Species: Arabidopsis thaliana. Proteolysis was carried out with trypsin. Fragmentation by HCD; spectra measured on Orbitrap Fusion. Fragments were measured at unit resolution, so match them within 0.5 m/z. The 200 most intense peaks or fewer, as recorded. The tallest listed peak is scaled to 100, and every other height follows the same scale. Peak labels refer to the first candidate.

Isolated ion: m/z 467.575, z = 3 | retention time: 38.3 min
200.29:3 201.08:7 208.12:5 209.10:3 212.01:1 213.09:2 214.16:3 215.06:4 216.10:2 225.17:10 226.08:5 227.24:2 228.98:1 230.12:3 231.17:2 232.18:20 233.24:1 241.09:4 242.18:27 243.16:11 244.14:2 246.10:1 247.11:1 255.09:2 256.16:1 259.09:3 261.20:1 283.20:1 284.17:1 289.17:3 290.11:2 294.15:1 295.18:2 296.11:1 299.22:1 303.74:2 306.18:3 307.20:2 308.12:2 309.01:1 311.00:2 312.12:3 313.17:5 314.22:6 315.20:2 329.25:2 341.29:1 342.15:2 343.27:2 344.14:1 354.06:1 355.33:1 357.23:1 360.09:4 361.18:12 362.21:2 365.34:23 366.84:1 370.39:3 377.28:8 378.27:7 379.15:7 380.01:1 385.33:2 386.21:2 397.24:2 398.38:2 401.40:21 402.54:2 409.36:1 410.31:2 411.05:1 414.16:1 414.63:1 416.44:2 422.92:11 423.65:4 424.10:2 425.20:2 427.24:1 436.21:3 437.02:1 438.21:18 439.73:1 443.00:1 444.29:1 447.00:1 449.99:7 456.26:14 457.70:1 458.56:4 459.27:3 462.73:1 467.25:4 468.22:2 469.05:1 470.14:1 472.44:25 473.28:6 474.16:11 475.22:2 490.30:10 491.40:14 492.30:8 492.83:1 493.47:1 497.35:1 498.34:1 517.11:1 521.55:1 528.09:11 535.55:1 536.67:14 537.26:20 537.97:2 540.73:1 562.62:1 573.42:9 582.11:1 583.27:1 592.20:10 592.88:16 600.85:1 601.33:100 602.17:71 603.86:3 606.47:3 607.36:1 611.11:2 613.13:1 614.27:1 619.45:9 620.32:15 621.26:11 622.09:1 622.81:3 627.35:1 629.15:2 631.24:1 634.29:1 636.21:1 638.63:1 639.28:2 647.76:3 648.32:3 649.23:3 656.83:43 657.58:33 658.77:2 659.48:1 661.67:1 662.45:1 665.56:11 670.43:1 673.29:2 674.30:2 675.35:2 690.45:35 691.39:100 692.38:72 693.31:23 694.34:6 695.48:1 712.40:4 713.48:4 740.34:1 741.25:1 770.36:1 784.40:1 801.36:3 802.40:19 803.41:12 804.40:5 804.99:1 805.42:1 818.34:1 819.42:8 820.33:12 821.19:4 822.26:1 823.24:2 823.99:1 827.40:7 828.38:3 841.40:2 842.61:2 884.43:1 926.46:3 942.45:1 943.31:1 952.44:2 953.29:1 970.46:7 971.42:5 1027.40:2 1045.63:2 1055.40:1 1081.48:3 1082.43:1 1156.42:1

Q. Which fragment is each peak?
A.
601.33 y10++
472.44 y8++
365.34 y6++
401.40 y10+++
537.26 y9++
232.18 y2+
456.26 y4-H2O+
361.18 y3+
665.56 y11++
422.92 y7++
474.16 y4+
573.42 y5+
312.12 b3-NH3+
475.22 y4+ isotope
362.21 y3+ isotope

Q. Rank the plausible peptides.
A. AQEEVDRVLEGR (confidence 99%)

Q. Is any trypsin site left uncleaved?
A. Missed after R7; count 1.

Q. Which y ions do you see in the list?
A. y2, y3, y4, y5, y6, y7, y8, y9, y10 and y11.

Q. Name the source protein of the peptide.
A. Carotene epsilon-monooxygenase, chloroplastic (CYP97C1, Q6TBX7), residues 373 to 384; number of other genes with the same peptide: 3.